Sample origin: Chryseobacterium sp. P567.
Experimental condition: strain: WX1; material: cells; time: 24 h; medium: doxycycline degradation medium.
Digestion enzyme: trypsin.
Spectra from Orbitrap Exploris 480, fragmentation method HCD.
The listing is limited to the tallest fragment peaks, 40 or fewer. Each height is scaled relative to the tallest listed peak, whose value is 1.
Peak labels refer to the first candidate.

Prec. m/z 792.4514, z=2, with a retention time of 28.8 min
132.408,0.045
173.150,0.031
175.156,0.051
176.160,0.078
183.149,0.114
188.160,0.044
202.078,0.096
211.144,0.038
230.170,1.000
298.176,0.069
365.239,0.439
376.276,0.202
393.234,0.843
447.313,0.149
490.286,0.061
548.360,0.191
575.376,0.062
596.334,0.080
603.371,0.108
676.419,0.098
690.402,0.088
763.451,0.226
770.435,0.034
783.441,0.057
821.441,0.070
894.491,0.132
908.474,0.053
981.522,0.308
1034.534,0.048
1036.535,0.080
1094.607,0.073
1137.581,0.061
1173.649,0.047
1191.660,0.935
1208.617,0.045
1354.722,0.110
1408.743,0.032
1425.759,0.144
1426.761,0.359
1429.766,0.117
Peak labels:
y1: 376.276
y2: 447.313
y3: 548.360
y4: 676.419
y5: 763.451
y6: 894.491
y7: 981.522
y8: 1094.607
y9: 1191.660
y9(2+): 596.334
b1: 393.234
b2: 490.286
b3: 603.371
b4: 690.402
b5: 821.441
b6: 908.474
b7: 1036.535
b8: 1137.581
b9: 1208.617
y9-H2O: 1173.649
a1: 365.239
a3: 575.376
parent-H2O(2+): 783.441
int(PI-CO): 183.149
int(PI): 211.144
int(PIS): 298.176
cleaved tag: 230.170
Plausible peptides:
1) [+229.1629]-YPISMSQTAK[+229.1629] (0.90)
Chemical formula: C65[13C]8H120N14[15N]2O20S; Monoisotopic mass: 1582.8795 Da; Precursor error: +5.5 ppm; Bond coverage: 9 of 9; Order not fixed by the main ion series: none